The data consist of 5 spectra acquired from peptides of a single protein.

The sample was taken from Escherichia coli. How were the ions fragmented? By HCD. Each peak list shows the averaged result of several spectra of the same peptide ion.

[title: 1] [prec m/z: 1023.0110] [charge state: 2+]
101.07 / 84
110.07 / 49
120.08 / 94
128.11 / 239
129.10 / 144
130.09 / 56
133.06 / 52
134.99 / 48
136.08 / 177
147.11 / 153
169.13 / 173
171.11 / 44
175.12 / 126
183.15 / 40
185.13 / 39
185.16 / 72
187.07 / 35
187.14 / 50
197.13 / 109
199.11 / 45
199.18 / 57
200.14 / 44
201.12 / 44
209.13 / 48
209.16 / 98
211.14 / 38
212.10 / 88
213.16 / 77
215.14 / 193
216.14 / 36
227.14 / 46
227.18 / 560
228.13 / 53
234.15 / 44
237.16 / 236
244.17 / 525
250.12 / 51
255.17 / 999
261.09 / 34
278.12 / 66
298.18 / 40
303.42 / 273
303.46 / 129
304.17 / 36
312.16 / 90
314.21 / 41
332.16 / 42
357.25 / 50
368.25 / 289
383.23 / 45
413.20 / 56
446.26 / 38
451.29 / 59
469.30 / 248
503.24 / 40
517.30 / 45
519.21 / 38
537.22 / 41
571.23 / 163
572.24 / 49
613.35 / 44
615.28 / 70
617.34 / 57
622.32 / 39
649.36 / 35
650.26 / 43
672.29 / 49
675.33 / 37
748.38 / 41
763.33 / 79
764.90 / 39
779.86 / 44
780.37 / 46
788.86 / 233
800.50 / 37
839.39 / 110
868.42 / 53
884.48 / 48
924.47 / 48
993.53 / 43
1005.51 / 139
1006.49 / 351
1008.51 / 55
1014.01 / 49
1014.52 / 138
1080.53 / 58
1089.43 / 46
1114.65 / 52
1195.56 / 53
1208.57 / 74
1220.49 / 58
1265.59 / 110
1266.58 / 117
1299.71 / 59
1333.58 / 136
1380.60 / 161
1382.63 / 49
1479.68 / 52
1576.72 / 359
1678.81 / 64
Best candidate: (+42.01)-LVITPVDGSDPYEEMIPK
Assignment confidence: firm
Marked peaks: 128.11: a1, 129.10: y1-H2O, 130.09: y1-NH3, 136.08: imm Y, 147.11: y1, 169.13: PV-CO internal, 171.11: TP-CO internal, 183.15: IP-CO internal, 185.16: VI-CO internal, 187.14: IT-CO internal, 197.13: PV internal, 199.11: TP internal, 211.14: IP internal, 213.16: VI internal, 215.14: IT internal, 216.14: IT internal isotope, 227.14: y2-NH3, 227.18: a2, 237.16: b2-H2O, 244.17: y2, 255.17: b2, 261.09: EM internal, 298.18: TPV internal, 312.16: PVD internal, 314.21: VIT internal, 357.25: y3, 368.25: b3, 413.20: TPVD internal, 451.29: b4-H2O, 469.30: b4, 519.21: PYEE internal, 571.23: PVDGSD internal, 572.24: PVDGSD internal isotope, 617.34: y5, 650.26: PYEEM internal, 763.33: PYEEMI internal, 779.86: y14-H2O++, 780.37: y14-H2O++ isotope, 788.86: y14++, 839.39: y15++, 1006.49: y8, 1014.01: precursor-H2O++, 1208.57: y10, 1265.59: y11, 1266.58: y11 isotope, 1380.60: y12, 1479.68: y13, 1576.72: y14

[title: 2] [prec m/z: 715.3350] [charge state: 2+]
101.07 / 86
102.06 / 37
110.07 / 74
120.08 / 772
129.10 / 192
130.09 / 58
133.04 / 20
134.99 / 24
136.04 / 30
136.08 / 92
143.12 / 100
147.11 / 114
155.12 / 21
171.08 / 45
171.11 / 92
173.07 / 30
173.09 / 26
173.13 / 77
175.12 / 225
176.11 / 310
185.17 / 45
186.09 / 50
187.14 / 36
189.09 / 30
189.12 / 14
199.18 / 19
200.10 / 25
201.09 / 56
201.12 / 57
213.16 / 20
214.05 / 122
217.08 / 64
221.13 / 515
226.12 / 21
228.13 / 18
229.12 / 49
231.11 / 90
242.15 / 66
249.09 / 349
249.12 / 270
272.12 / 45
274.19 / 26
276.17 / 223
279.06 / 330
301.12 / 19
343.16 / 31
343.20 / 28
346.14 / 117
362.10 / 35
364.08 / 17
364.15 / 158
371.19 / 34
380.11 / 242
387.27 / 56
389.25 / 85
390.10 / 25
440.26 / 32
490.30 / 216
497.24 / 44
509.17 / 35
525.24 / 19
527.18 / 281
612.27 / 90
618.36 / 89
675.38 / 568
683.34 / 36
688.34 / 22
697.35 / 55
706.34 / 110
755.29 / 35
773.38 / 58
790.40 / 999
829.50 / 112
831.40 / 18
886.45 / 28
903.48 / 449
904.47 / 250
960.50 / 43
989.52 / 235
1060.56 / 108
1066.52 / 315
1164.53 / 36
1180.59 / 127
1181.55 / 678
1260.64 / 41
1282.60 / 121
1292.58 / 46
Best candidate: FTDM(+31.99)IDGQTITR
Assignment confidence: firm
Marked peaks: 101.07: imm Q, 120.08: imm F, 175.12: y1, 186.09: GQ internal, 189.09: TD-CO internal, 201.12: ID-CO internal, 217.08: TD internal, 221.13: a2, 229.12: ID internal, 231.11: b2-H2O, 249.12: b2, 276.17: y2, 279.06: DM(+31.99) internal, 301.12: DGQ internal, 343.20: QTI internal, 346.14: b3-H2O, 362.10: TDM(+31.99)-H2O internal, 364.15: b3, 380.11: TDM(+31.99) internal, 389.25: y3, 490.30: y4, 509.17: b4-H2O, 527.18: b4, 618.36: y5, 675.38: y6, 706.34: precursor-H2O++, 755.29: b6, 773.38: y7-NH3, 790.40: y7, 903.48: y8, 904.47: y8 isotope, 1066.52: y9, 1164.53: y10-NH3, 1181.55: y10, 1282.60: y11

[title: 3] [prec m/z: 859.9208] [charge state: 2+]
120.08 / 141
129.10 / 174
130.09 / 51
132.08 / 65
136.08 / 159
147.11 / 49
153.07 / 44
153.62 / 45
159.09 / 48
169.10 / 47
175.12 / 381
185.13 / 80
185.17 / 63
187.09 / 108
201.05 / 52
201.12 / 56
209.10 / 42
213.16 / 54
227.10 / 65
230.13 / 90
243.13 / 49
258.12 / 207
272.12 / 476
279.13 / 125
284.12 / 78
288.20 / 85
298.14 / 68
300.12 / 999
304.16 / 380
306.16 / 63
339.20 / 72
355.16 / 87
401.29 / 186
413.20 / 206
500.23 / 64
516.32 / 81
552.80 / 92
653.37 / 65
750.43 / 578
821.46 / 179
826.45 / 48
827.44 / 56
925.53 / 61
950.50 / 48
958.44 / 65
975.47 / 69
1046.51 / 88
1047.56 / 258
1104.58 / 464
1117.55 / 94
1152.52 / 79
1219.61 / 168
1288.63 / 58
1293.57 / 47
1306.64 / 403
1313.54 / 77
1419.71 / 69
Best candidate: (+27.99)-GDVISDGPEAPHDILR
Assignment confidence: firm
Marked peaks: 169.10: AP internal, 175.12: y1, 185.17: VI-CO internal, 201.05: b2, 201.12: IS internal, 213.16: VI internal, 227.10: PE internal, 272.12: a3, 284.12: GPE internal, 288.20: y2, 298.14: PEA internal, 300.12: b3, 355.16: GPEA internal, 401.29: y3, 413.20: b4, 500.23: b5, 516.32: y4, 552.80: y10++, 653.37: y5, 750.43: y6, 821.46: y7, 950.50: y8, 1047.56: y9, 1104.58: y10, 1219.61: y11, 1288.63: y12-H2O, 1306.64: y12, 1419.71: y13

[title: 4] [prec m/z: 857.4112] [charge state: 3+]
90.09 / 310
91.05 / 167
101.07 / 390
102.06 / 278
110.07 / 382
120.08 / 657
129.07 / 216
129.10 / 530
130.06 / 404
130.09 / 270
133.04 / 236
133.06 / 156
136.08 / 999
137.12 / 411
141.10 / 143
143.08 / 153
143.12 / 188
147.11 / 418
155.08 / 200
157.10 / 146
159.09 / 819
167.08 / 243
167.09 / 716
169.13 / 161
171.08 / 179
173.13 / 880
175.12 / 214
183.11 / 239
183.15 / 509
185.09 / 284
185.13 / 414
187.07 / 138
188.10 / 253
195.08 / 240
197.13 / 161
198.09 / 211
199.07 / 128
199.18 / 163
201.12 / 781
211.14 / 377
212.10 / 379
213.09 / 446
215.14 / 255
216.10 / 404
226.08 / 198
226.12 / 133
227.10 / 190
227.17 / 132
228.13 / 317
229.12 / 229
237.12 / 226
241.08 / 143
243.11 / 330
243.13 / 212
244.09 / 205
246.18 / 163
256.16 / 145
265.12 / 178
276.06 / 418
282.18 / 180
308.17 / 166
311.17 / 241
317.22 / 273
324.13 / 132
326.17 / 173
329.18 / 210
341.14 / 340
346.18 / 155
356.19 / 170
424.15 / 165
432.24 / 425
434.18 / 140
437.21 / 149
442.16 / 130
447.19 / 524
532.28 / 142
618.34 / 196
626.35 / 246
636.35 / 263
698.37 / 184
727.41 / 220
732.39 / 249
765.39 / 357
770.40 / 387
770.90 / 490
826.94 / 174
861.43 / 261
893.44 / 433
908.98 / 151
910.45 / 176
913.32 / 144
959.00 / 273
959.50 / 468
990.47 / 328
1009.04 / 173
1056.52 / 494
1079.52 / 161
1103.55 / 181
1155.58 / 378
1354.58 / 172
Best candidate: NTLLH(+57.02)EQWCD(+57.02)LLEENSVDAVK
Assignment confidence: good
Marked peaks: 101.07: imm Q, 102.06: imm E, 110.07: imm H, 129.10: y1-H2O, 130.09: y1-NH3, 147.11: y1, 159.09: imm W, 188.10: a2, 198.09: b2-H2O, 199.07: b2-NH3, 216.10: b2, 246.18: y2, 311.17: b3-H2O, 317.22: y3, 329.18: b3, 432.24: y4, 437.21: LH(+57.02)E internal, 618.34: y6, 636.35: b5, 732.39: y7, 765.39: b6, 861.43: y8, 893.44: b7, 990.47: y9, 1079.52: b8, 1103.55: y10, 1354.58: b10

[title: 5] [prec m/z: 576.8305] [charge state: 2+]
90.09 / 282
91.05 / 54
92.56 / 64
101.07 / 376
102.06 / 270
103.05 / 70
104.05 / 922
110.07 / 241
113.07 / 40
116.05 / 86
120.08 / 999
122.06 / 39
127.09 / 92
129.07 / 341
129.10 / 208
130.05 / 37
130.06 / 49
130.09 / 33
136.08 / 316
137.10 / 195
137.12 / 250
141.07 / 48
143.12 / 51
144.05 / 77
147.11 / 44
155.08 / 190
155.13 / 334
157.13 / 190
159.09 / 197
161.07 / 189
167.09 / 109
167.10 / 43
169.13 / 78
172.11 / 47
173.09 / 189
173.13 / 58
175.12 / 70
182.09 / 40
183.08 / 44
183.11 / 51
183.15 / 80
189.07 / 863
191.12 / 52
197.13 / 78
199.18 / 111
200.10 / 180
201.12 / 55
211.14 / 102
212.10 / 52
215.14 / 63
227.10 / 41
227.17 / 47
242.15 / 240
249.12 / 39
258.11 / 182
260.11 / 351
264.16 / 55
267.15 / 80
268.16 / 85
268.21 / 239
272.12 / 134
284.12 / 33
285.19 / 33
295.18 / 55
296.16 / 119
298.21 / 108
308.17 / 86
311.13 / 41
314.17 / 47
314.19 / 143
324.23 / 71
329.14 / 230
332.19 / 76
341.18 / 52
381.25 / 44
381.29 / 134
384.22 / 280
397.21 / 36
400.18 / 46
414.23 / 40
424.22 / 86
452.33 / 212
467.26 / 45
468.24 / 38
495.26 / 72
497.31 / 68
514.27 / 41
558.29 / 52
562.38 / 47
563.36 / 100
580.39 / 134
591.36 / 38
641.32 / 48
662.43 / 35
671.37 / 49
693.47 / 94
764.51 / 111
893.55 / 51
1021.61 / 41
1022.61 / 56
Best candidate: MGAEAIQALLK(+8.01)
Assignment confidence: firm
Marked peaks: 101.07: imm Q, 102.06: imm E, 104.05: imm M, 137.12: y1-H2O, 155.13: y1, 161.07: a2, 189.07: b2, 258.11: GAE internal, 260.11: b3, 268.21: y2, 272.12: AEA internal, 296.16: EAI-H2O internal, 298.21: ALL internal, 314.17: EAI internal, 329.14: GAEA internal, 381.29: y3, 384.22: AIQA internal, 452.33: y4, 563.36: y5-NH3, 580.39: y5, 693.47: y6, 764.51: y7, 893.55: y8, 1021.61: y10

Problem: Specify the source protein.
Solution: DNA-directed RNA polymerase subunit beta' (rpoC, P0A8T7).

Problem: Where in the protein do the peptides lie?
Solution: MGAEAIQALLK (180-190), NTLLHEQWCDLLEENSVDAVK (861-881), FTDMIDGQTITR (1037-1048), LVITPVDGSDPYEEMIPK (1175-1192), GDVISDGPEAPHDILR (1207-1222).

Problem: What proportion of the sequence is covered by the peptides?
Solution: They account for 78 of the protein's 1407 residues (6%).